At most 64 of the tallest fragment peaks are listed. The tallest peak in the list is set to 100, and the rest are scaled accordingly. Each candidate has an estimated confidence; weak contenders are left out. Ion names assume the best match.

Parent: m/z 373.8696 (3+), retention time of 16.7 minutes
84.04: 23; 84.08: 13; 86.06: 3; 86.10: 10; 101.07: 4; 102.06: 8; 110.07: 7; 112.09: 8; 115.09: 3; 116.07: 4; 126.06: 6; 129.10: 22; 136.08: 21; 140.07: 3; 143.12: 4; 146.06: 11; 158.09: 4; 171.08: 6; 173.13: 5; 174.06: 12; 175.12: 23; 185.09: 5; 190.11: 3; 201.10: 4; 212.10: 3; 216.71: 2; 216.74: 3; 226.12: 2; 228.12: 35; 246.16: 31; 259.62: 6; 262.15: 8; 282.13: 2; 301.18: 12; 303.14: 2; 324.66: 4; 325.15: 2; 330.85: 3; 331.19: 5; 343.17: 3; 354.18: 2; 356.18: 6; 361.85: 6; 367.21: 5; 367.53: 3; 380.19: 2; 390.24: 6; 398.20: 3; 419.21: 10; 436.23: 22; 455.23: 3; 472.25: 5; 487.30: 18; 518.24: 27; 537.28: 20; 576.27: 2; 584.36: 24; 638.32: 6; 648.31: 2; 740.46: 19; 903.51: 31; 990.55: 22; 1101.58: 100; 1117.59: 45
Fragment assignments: imm. K-17 at 84.08, a1 at 102.06, imm. R-17 at 112.09, imm. Y at 136.08, y1-17 at 158.09, y1 at 175.12, b4-18(2+) at 259.62, y2 at 262.15, y8(3+) at 330.85, y3 at 390.24, y4 at 487.30, b4-18 at 518.24, y5 at 584.36, y6 at 740.46, y7 at 903.51, y8 at 990.55
Suggested sequence: ESYRPPKSR [99%]
PTMs: none
Theoretical neutral mass: 1118.5833 Da
Precursor mass error: +3.3 ppm
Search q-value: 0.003
Protein match: Microtubule organization protein AKNA (AKNA, Q7Z591)
Neutral mass: 1118.587 Da
Residues the ladder does not order: none

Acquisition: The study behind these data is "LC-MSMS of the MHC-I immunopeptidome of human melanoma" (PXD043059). The material is from Homo sapiens. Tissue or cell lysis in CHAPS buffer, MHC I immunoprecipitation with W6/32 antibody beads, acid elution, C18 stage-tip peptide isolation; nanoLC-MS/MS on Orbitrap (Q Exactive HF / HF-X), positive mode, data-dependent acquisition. Experimental condition: extract: MHC class I immunoprecipitated peptides. The peptides went into the measurement without being digested by a protease.